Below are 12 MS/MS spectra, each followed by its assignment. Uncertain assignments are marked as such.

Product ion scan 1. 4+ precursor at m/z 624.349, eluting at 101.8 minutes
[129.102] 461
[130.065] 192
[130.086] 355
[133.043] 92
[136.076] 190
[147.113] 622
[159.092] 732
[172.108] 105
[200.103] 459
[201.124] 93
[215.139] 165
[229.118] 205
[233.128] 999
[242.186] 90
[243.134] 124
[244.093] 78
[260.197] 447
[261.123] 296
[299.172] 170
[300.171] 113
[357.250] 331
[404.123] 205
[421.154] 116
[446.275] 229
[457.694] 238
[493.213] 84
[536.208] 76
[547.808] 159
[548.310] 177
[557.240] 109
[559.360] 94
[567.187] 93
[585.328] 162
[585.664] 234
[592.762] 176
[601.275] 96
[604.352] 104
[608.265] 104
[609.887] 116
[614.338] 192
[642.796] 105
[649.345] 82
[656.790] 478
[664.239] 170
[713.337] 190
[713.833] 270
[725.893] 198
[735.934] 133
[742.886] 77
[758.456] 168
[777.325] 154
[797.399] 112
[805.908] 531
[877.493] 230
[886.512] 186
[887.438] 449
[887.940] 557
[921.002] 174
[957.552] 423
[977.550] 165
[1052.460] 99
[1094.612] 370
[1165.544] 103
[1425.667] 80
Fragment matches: y1 = 147.113, y1-H2O = 129.102, b2 = 200.103, y2 = 260.197, y1-NH3 = 130.086, y3 = 357.250, y15^3 isotope = 585.664, y15^2 = 877.493, y16^3 = 614.338, y16^2 = 921.002, b3 = 299.172, y17^2 = 977.550, y15^3 = 585.328, y12^2 = 735.934, y10^2 = 609.887, a2 = 172.108, y2-H2O = 242.186, int. PADHD = 536.208
First choice: (carb)-GVVEILSPADHDIRTLQHIPLK
How sure: long shot

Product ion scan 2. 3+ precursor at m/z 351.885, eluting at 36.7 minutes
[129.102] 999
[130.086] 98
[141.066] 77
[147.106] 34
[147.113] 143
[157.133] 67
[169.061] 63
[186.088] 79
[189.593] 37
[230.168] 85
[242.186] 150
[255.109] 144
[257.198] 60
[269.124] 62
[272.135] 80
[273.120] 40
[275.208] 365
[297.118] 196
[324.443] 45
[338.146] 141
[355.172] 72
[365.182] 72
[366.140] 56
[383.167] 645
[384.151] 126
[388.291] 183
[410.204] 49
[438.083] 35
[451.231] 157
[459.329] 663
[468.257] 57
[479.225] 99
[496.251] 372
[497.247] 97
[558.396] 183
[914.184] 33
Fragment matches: y1-H2O = 129.102, y4 = 459.329, b4 = 383.167, b5 = 496.251, y2 = 275.208, y5 = 558.396, y3 = 388.291, int. LK = 242.186, b3 = 255.109, y1 = 147.113, b5-NH3 = 479.225, y1-NH3 = 130.086, y4^2 = 230.168, int. GQ = 186.088, int. T(-h2o)G = 141.066, a4 = 355.172, int. T(-h2o)GQ = 269.124, y2-H2O = 257.198, a5 = 468.257, b4-NH3 = 366.140
First choice: NT(-h2o)GQLVALKK
How sure: likely

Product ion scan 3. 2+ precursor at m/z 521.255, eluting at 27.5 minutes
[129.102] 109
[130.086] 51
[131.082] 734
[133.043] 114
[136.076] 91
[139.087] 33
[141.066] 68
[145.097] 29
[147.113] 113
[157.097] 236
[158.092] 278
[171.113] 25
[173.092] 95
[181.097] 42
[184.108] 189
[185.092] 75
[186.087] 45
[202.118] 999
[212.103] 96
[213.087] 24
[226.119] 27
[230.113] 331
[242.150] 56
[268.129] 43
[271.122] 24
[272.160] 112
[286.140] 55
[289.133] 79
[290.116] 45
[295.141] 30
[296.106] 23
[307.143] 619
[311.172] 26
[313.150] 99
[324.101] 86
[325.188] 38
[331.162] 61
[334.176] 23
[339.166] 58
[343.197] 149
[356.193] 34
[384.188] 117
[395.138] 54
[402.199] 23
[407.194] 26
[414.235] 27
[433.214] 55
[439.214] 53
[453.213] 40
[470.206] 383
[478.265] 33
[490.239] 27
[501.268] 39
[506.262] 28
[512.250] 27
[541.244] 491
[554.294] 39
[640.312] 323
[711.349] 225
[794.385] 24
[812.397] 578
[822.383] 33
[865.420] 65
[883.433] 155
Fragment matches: a2 = 202.118, a1 = 131.082, y2 = 307.143, y7 = 812.397, y4 = 541.244, y3 = 470.206, b2 = 230.113, y5 = 640.312, y6 = 711.349, y8 = 883.433, int. ATAV = 343.197, b4-H2O = 384.188, Imm-C(cam) = 133.043, y1 = 147.113, int. TAV = 272.160, y1-H2O = 129.102, b3-H2O = 313.150, b2-H2O = 212.103, int. AT = 173.092, Imm-Y = 136.076, int. YC(cam) = 324.101, y2-H2O = 289.133, y8-H2O = 865.420, b3 = 331.162, int. AVA = 242.150, y8-H2O^2 = 433.214, int. AYC(cam) = 395.138, y1-NH3 = 130.086, y2-NH3 = 290.116, b5 = 501.268, b6-H2O = 554.294, int. AT-CO = 145.097, parent-H2O^2 = 512.250, int. AV = 171.113, y7-H2O = 794.385, y4^2 = 271.122, int. YC(cam)-CO = 296.106, int. VAY = 334.176, b4 = 402.199
First choice: (cam)-TATAVAYC(cam)K
How sure: likely

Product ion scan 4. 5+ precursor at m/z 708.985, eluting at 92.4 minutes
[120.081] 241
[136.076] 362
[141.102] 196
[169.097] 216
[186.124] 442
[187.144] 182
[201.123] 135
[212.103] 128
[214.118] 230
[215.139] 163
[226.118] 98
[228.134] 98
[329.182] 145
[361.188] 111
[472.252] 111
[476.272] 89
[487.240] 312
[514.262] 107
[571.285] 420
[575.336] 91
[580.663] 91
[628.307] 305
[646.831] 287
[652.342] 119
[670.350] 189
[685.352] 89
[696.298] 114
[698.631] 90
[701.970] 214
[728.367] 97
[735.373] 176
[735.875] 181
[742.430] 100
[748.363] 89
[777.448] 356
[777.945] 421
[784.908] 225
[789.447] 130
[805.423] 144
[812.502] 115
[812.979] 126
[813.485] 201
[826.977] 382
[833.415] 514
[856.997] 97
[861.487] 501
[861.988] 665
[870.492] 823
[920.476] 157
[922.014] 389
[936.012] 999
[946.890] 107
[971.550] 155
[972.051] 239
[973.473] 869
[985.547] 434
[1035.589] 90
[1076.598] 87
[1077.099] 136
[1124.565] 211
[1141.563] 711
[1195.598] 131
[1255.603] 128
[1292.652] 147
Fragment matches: b19^2 = 936.012, y8 = 973.473, b18^2 = 870.492, y10 = 1141.563, b18-H2O^2 isotope = 861.988, b18-H2O^2 = 861.487, b3^2 = 186.124, b20^2 = 985.547, b16^2 isotope = 777.945, y10^2 = 571.285, b17^2 = 826.977, Imm-Y = 136.076, b16^2 = 777.448, y8^2 = 487.240, y11^2 = 628.307, y14^2 = 784.908, int. PA = 169.097, int. PA-CO = 141.102, a2 = 187.144, y13^2 isotope = 735.875, y13^2 = 735.373, b2 = 215.139, int. TLN = 329.182, b22-NH3^2 = 1077.099, int. LS = 201.123, int. NP = 212.103, y11 = 1255.603, b8 = 812.502, y4 = 514.262, int. PQ = 226.118, int. LN = 228.134, b18^3 = 580.663, y6 = 748.363, b22-H2O^2 = 1076.598
First choice: LTRLLGTGLSGARGEAVSMVVTLNPAPQYAHETK via the M+3 peak
How sure: very likely
Modifications: none
Theoretical neutral mass: 3536.8773 Da
From protein: Kinesin-like protein KIF20B isoform X1 (LOC113499871, A0A7E5W7P1)
Species: Trichoplusia ni

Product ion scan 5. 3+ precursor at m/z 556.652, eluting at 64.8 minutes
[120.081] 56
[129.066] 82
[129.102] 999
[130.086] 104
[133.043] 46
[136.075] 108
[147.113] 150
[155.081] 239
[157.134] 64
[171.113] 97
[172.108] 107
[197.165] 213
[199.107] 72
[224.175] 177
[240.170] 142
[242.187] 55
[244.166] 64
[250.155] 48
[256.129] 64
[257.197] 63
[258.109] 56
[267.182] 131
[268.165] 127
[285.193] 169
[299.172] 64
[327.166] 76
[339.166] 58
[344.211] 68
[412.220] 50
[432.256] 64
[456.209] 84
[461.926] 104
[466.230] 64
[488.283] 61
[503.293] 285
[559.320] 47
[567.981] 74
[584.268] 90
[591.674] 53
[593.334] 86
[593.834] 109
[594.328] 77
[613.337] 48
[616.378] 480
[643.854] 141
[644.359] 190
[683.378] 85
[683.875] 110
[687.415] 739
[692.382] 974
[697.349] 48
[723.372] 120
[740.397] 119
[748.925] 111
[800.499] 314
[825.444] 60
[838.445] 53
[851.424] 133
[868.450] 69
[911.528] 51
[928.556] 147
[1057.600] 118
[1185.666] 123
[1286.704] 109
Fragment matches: y1-H2O = 129.102, y13^2 = 692.382, y6 = 687.415, y5 = 616.378, y7 = 800.499, y4 = 503.293, y12^2 isotope = 644.359, b2 = 285.193, y1 = 147.113, y8 = 928.556, y12^2 = 643.854, b8-NH3 = 851.424, b2-H2O = 267.182, b2-NH3 = 268.165, y11 = 1185.666, b7-NH3 = 723.372, b7 = 740.397, y9 = 1057.600, y14^2 = 748.925, y13-NH3^2 = 683.875, y12 = 1286.704, y11^2 isotope = 593.834, b1 = 172.108, y1-NH3 = 130.086, y13^3 = 461.926, int. PT-CO = 171.113, int. PTGAEQ = 584.268, y11^2 = 593.334, y13-H2O^2 = 683.378, int. PTGAE = 456.209, int. GA = 129.066, b6-NH3 = 594.328, int. PTGA = 327.166, int. PT = 199.107, b8 = 868.450, y6^2 = 344.211, int. PTG = 256.129, y3 = 432.256, a2 = 257.197, int. EQ = 258.109, y8-NH3 = 911.528
First choice: (carb)-KLPTGAEQLALAREK
How sure: very likely
Modifications: carbamylation on the N-terminus
Theoretical neutral mass: 1666.9366 Da
From protein: Zinc finger SWIM domain-containing protein 8-like (LOC113500792, A0A7E5WA18)
Species: Trichoplusia ni

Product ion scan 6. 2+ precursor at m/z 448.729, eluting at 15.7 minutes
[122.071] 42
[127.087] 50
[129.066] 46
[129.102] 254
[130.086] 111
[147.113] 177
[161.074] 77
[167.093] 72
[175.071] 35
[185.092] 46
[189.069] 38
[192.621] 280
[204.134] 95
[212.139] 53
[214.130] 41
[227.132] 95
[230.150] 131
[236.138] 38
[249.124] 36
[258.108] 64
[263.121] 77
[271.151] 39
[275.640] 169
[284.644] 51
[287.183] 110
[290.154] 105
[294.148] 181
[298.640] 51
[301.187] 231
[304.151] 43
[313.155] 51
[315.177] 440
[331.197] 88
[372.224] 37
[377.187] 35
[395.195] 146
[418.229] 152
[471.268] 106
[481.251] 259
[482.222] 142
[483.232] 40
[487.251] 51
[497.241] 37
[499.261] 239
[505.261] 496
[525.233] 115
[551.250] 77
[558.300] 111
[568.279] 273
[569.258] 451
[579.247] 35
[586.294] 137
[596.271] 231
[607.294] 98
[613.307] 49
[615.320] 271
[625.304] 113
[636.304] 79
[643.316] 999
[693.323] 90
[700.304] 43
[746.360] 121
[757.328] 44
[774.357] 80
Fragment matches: none made
First choice: not identified

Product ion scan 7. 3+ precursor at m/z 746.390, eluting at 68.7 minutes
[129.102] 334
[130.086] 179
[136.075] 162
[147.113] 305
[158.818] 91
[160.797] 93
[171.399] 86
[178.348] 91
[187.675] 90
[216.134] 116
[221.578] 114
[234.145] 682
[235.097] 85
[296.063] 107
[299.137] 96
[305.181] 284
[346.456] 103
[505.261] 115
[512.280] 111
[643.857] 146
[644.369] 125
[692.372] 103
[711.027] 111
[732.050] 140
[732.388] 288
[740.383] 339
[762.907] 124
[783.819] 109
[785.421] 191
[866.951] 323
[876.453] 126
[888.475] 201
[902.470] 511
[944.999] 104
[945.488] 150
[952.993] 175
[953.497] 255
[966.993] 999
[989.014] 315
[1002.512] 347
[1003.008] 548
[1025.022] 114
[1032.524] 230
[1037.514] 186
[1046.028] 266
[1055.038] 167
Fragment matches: none made
First choice: none found

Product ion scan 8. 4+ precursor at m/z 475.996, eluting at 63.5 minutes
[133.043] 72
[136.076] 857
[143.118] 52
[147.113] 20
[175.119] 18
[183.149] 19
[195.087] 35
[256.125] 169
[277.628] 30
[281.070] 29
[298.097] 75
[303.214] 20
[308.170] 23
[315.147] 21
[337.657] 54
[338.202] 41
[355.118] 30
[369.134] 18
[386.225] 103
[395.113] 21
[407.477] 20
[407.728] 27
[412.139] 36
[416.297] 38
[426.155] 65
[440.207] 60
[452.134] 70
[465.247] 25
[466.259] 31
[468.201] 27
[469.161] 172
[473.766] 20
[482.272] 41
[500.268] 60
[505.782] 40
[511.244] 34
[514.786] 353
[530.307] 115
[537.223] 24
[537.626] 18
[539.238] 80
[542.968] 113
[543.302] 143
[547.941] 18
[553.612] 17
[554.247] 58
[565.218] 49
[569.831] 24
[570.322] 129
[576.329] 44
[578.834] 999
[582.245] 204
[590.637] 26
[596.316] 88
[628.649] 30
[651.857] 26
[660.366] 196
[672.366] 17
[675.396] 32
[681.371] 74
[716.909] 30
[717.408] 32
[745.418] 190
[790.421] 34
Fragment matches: y9^2 = 578.834, Imm-Y = 136.076, b5 = 582.245, y10^2 = 660.366, y12^2 = 745.418, b4 = 469.161, y13^3 isotope = 543.302, y9-NH3^2 = 570.322, y8^2 = 530.307, y13^3 = 542.968, y9^3 = 386.225, y14^3 = 596.316, int. C(cam)H = 298.097, Imm-C(cam) = 133.043, a5 = 554.247, y4 = 576.329, y5^2 = 338.202, int. PLRD = 482.272, y3 = 416.297, b3 = 412.139, int. HG = 195.087, y6 = 790.421, y5 = 675.396, y11^2 isotope = 717.408, y11^2 = 716.909, int. C(cam)HG = 355.118, y13^4 isotope = 407.728, int. C(cam)HGI = 468.201, y10-NH3^2 = 651.857, y9-H2O^2 = 569.831, int. HGI = 308.170, y13^4 = 407.477, y2 = 303.214, y7^2 = 473.766, y1 = 147.113
First choice: (carb)-AC(cam)HGIYPLRDVC(cam)IRK
How sure: very likely
Modifications: carbamylation on the N-terminus, carbamidomethylation on C2 and carbamidomethylation on C12
Theoretical neutral mass: 1899.9560 Da
From protein: Small ribosomal subunit protein eS1 (LOC113498677, A0A7E5W2S7)
Species: Trichoplusia ni

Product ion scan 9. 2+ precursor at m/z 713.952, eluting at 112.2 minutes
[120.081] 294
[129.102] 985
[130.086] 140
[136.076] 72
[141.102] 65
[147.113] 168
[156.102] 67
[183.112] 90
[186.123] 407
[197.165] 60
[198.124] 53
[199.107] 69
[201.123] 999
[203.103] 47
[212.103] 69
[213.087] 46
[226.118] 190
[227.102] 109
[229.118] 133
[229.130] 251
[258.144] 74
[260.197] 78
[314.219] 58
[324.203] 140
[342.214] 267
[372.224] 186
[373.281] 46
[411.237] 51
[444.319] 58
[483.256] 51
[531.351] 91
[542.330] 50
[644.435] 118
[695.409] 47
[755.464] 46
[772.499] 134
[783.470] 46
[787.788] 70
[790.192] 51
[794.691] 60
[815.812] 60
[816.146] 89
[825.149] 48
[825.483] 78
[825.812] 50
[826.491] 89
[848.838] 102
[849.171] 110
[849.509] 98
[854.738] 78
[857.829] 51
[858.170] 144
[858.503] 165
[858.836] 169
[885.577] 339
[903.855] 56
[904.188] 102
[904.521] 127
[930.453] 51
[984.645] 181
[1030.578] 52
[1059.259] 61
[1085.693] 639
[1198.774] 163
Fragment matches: y1-H2O = 129.102, y10 = 1085.693, y8 = 885.577, b3 = 342.214, b2 = 229.130, y9 = 984.645, y1 = 147.113, y11 = 1198.774, b3-H2O = 324.203, y1-NH3 = 130.086, y7 = 772.499, y6 = 644.435, y5 = 531.351, y2 = 260.197, b2-NH3 = 212.103, y4 = 444.319, a3 = 314.219, b5 = 542.330, y7-NH3 = 755.464, y3 = 373.281, b7 = 783.470
First choice: (carb)-GKITVLQLSALLK
How sure: likely
Other possibilities: GK(carb)ITVLQLSALLK (long shot)
The doubt is over which residue is modified.
From protein: Protein purity of essence (LOC113494523, A0A7E5VK81)
Species: Trichoplusia ni

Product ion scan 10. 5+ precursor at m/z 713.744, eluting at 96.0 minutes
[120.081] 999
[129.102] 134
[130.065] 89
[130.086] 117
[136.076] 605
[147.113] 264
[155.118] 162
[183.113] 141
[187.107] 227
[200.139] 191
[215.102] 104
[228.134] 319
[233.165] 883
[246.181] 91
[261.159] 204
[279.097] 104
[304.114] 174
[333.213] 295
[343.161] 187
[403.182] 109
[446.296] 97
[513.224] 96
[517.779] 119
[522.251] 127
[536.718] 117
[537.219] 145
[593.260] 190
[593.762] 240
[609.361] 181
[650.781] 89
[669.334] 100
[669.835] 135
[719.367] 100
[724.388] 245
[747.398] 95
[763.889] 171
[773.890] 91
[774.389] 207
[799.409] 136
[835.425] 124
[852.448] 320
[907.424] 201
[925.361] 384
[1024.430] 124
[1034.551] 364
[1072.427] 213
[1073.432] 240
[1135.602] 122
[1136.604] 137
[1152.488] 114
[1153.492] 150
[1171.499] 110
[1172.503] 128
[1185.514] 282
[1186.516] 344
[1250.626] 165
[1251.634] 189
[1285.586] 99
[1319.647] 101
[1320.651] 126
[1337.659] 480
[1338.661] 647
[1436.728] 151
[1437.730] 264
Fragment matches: Imm-F = 120.081, b13-H2O = 1338.661, y1 = 147.113, b15^2 = 763.889, b2-H2O = 183.113, b16^2 = 799.409, b13-H2O^2 = 669.835, y1-H2O = 129.102, y1-NH3 = 130.086
First choice: LSEHVQQSHPGVGAVAAADSEFFC(cam)DIC(cam)IRSFK via the M+2 peak
How sure: toss-up

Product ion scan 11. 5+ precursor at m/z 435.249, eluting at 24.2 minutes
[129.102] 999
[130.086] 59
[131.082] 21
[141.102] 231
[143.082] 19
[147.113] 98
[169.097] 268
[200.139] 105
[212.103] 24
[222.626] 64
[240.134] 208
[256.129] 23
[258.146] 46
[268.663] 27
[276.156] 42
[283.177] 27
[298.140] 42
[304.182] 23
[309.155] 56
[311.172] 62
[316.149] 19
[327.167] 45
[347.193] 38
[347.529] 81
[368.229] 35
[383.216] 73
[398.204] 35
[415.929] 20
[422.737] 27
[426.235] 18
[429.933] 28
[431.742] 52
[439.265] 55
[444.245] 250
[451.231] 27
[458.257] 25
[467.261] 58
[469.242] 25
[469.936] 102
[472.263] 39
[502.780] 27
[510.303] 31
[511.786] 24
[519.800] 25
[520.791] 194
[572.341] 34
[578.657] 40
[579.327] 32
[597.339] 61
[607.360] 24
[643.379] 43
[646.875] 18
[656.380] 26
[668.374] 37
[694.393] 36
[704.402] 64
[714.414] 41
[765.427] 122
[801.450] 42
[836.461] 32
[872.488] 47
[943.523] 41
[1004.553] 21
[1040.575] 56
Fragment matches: y1-H2O = 129.102, b2 = 169.097, y4 = 444.245, a2 = 141.102, b3 = 240.134, y11^2 = 520.791, b9 = 765.427, int. AK = 200.139, y15^3 = 469.936, y1 = 147.113, y11^3 = 347.529, b9^2 = 383.216, y4^2 = 222.626, y15^2 = 704.402, b4 = 311.172, y1-NH3 = 130.086, b11^2 = 467.261, y11 = 1040.575, b5 = 439.265, b10^2 = 431.742, y9 = 872.488, y2-H2O = 258.146, int. PASA = 327.167, y6 = 643.379, y2 = 276.156, y8 = 801.450, int. PAE = 298.140, y7 = 714.414, y10 = 943.523, y19^3 = 578.657, y10^2 = 472.263, y3 = 347.193, b8 = 694.393, int. AAKP = 368.229, int. PAASA = 398.204, y5 = 572.341, b12^2 = 502.780, b10-H2O^2 = 422.737, b6^2 = 268.663, a4 = 283.177, int. PAASAA = 469.242, b11-H2O^2 = 458.257, y11-H2O^2 = 511.786, b7 = 607.360, b7^2 = 304.182, int. PAS = 256.129, b12 = 1004.553, int. AA = 143.082, y14-H2O^2 = 646.875, y4-H2O = 426.235
First choice: PAAAKPASAPAAKPAASAAKPAEK
How sure: near certain
Modifications: none
Theoretical neutral mass: 2171.2063 Da
From protein: 60S ribosomal protein L23a (LOC113507000, A0A7E5WZK0)
Species: Trichoplusia ni

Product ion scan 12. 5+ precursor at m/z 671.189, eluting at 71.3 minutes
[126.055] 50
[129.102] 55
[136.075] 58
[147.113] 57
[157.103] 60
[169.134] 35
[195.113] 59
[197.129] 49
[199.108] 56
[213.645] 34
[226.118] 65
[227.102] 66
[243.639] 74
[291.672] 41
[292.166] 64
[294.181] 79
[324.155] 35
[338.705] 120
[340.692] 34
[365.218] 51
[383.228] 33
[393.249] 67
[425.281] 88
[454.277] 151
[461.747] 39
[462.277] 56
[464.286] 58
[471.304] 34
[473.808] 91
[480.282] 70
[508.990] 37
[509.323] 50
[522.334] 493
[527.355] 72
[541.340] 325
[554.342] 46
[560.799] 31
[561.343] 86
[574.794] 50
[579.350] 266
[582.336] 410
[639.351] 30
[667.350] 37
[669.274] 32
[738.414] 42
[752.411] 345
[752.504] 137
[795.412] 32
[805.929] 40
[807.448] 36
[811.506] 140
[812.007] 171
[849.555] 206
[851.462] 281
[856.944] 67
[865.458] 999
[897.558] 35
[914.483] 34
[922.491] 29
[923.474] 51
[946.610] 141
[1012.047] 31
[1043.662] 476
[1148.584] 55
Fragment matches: b15^2 = 865.458, y10^2 = 522.334, y10 = 1043.662, b5 = 582.336, b13^2 = 752.411, y16^3 = 541.340, int. PPVVSV = 579.350, y8 = 849.555, y16^2 isotope = 812.007, b4 = 454.277, y9 = 946.610, y16^2 = 811.506, y7 = 752.504, y9^2 = 473.808, y8^2 = 425.281, int. PPV = 294.181, y5 = 527.355, int. PPVVS = 480.282, b15-NH3^2 = 856.944, int. PPVV = 393.249, int. PE = 227.102, int. QP = 226.118, int. PPP = 292.166, int. PP = 195.113, y1 = 147.113, int. PE-CO = 199.108, y1-H2O = 129.102, y15^3 isotope = 509.323, int. PV = 197.129, a5 = 554.342, b5^2 = 291.672, y15^3 = 508.990, b7 = 807.448, int. PEP = 324.155, int. PV-CO = 169.134, int. PVVS = 383.228, b18^2 = 1012.047, b10^2 = 560.799
First choice: RSPLQPQQQGRVQPEPPVVSVPPPPKPAIVK via the M+1 peak
How sure: very likely
Modifications: none
Theoretical neutral mass: 3349.8987 Da
From protein: La-related protein 1-like (LOC113508673, A0A7E5X2W4)
Species: Trichoplusia ni

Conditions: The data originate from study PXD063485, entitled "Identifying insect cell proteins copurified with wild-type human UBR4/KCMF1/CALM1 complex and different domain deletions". Taxonomy: Trichoplusia ni. Complexes overexpressed in High Five cells, purified by HisTrap and size-exclusion chromatography; in-solution urea denaturation, DTT/IAA, digestion with trypsin, LysC or AspN (semi-specific N-terminal search); Orbitrap Exploris 480. Conditions of this sample: strain: High Five cells; material: purified recombinant human UBR4/KCMF1/CALM1 complex with copurified insect proteins; extract: HisTrap affinity and size-exclusion purification. The peptides come from proteins digested with trypsin. For these measurements the instrument was Orbitrap Exploris 480 and fragmentation was done by HCD.